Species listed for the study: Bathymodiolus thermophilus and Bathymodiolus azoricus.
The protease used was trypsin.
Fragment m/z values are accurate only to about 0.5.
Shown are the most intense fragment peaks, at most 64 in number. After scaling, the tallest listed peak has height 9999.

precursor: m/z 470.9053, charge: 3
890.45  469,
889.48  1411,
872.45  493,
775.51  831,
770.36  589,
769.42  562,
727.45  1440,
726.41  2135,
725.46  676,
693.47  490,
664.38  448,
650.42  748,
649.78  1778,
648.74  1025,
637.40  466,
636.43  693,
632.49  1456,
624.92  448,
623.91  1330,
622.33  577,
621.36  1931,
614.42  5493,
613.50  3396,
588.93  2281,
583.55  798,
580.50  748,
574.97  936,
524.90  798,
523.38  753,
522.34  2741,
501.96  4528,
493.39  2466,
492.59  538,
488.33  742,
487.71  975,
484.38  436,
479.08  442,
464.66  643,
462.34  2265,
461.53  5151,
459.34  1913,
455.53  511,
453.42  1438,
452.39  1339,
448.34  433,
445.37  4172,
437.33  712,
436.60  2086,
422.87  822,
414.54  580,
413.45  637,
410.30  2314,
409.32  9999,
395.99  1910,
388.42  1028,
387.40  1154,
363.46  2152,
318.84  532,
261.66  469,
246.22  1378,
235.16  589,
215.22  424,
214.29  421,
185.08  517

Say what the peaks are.
y2 +AR at 246.22, y3 +Y at 409.32, y4 +I at 522.34, y5 +N at 636.43, y5^2 at 318.84, y6 +G at 693.47, y7^2 +P at 395.99, y9^2 +EE at 524.90, y10^2 +K at 588.93, y11^2 +S at 632.49, b2 +FS at 235.16, b5 +KEE at 621.36, b7 +PG at 775.51, b8 +N at 889.48, b8^2 at 445.37, b9^2 +I at 501.96, b10^2 +Y at 583.55, b8-17 at 872.45, y3 13C at 410.30, y4 13C at 523.38, b5 13C at 622.33, b8 13C at 890.45

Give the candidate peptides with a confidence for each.
FSKEEPGNIYAR
Confidence in the match: 0.99

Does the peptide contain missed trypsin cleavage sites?
Missed after K3; count 1.